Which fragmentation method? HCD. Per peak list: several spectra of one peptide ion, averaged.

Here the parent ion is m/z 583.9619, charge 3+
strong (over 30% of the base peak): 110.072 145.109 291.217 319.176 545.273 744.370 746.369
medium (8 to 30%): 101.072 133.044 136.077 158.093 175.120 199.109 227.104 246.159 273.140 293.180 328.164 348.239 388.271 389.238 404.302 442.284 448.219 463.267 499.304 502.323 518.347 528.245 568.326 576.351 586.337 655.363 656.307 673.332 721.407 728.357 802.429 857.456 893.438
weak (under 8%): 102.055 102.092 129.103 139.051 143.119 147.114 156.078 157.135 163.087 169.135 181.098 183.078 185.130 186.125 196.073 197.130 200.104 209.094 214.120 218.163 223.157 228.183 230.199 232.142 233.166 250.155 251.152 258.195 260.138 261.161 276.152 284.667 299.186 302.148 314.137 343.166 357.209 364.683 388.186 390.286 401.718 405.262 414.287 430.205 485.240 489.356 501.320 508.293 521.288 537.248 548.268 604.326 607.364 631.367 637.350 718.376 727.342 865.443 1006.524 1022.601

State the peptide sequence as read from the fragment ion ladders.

For precursor m/z 583.9619 and charge 3+: neutral mass 1748.864 Da.

y fragments, read from the C-terminus, starting with one water and one proton (19.018):
y1 175.120: +156.102 = R
y2 232.142: +57.022 = G
y3 319.176: +87.034 = S
y4 448.219: +129.043 = E
y5 545.273: +97.054 = P
y6 673.332: +128.059 = Q
y7 744.370: +71.038 = A
y8 857.456: +113.086 = L/I
Delta mass, final y ion to intact peptide (MH+): 892.42 = a stretch of undetermined residues

From a start of one proton (1.007), the b ions read from the N-terminal end:
b1 246.159: +245.152 = T with the terminal +144.10
b3 442.284: +196.125 = possibly P + V (order not shown)
b4 499.304: +57.020 = G
b5 586.337: +87.033 = S
b? 746.369: +160.032 = possibly C + G (order not shown)
b? 893.438: +147.069 = F
b? 1006.524: +113.086 = L/I

These steps get as far as [iTRAQ4plex]-T[gap 196.125]GS[gap 160.032]FLAQPESGR, leaving the gaps open. L = Leu or Ile.

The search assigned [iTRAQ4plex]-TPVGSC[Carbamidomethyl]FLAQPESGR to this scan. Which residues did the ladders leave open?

- PV: calculated 196.121, observed 196.125
- C[Carbamidomethyl]: calculated 160.031, observed 160.032
Total: 1748.864 Da calculated, 1748.864 Da from the precursor.

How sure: firm
Fragment ions:
101.072  imm. Q
102.055  imm. E
133.044  imm. C(cam)
145.109  cleaved tag
157.135  int(LA-CO)
158.093  y1-NH3
169.135  int(PV-CO)
175.120  y1
185.130  int(LA)
197.130  int(PV)
199.109  int(PE-CO)
200.104  int(AQ)
209.094  int(PE-H2O)
218.163  a1
227.104  int(PE)
232.142  y2
233.166  int(FL-CO)
246.159  b1
261.161  int(FL)
273.140  y5++
302.148  y3-NH3
314.137  int(PES)
319.176  y3
328.164  y6-H2O++
414.287  a3
430.205  y4-H2O
442.284  b3
448.219  y4
499.304  b4
528.245  y5-NH3
545.273  y5
568.326  b5-H2O
586.337  b5
656.307  y6-NH3
673.332  y6
718.376  a6
727.342  y7-NH3
728.357  b6-H2O
744.370  y7
746.369  b6
857.456  y8
865.443  a7
893.438  b7
1006.524  b8